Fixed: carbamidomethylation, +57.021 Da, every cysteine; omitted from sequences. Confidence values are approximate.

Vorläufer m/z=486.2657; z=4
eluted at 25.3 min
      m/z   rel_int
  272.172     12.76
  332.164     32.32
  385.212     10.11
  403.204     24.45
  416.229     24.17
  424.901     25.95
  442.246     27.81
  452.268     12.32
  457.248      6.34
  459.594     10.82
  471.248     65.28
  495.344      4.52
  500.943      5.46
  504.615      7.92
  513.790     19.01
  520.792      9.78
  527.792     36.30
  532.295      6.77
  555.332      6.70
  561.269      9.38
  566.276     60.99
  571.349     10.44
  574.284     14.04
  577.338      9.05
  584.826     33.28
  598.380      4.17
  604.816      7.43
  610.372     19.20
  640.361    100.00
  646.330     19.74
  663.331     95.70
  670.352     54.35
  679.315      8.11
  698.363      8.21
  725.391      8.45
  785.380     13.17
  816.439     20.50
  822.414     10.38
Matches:
1. ARVDLDDRLPKPYMPR	0.99
Error: +4.2 ppm
Explained intensity: 65%
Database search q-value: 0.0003
Residues the ladder does not order: A1-D4, P10-K11, Y13-M14, P15-R16
Ions assigned: 272.172 [y2], 332.164 [y5++], 424.901 [y10+++], 442.246 [b4], 459.594 [b12+++], 471.248 [b8++], 495.344 [RLPK internal], 500.943 [y12+++], 527.792 [b9++], 555.332 [b5], 566.276 [y4], 640.361 [b11++], 663.331 [y5], 670.352 [b6], 785.380 [b7]

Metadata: Sample from Arabidopsis thaliana. Sample conditions: material: rosette leaf, StrepTactin affinity eluate. Proteolysis: trypsin. The instrument was Q Exactive.